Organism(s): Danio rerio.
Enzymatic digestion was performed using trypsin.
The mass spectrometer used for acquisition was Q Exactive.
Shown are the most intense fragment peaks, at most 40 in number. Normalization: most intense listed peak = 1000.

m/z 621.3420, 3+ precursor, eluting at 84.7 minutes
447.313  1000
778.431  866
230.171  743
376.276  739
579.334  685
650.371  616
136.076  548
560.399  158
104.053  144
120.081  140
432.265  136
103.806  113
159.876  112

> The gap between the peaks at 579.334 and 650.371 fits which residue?
The gap comes to 71.037. The residue that fits is alanine (A), residue mass 71.037.

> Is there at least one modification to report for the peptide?
Yes (a TMT 6/10/11-plex tag on the N-terminus and a TMT 6/10/11-plex tag on K12).

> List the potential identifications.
{"(tmt)-TTFAQMYETIAK(tmt)": "firm, 99%"}

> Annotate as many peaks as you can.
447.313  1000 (y2)
778.431  866 (b5)
230.171  743 (whole tag)
376.276  739 (y1)
579.334  685 (b3)
650.371  616 (b4)
136.076  548 (immonium Y)
560.399  158 (y3)
104.053  144 (immonium M)
120.081  140 (immonium F)
432.265  136 (b2)
103.806  113 (n/a)
159.876  112 (n/a)

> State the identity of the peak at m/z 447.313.
m/z 447.313 represents y2, namely the last 2 residues (AK), charge 1+.

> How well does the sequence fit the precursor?
The error is -1.0 ppm relative to the theoretical m/z of 621.3426.